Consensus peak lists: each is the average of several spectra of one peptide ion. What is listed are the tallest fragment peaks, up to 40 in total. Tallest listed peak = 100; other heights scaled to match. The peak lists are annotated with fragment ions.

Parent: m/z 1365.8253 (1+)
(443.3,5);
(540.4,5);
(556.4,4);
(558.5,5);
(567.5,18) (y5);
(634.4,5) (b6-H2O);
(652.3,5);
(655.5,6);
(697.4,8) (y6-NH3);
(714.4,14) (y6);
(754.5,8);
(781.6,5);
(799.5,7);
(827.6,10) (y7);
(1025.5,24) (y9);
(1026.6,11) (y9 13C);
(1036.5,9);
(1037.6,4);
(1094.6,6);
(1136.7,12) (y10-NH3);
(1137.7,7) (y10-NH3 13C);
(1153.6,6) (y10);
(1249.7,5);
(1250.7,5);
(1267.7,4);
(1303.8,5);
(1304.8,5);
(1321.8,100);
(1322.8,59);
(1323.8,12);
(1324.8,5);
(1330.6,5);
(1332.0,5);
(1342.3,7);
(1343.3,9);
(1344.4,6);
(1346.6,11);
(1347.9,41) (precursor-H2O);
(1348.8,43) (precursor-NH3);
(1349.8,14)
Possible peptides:
- VLQPTIFPVVPR - 99%
Modifications: none
From protein: Long-chain-fatty-acid--CoA ligase 1 (Acsl1, P18163)
Position in protein: 358-369
Protein's organism: Rattus norvegicus

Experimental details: Sample organism: Rattus norvegicus. MS/MS fragmentation: CID. Expect fragment mass errors of up to 0.5 m/z.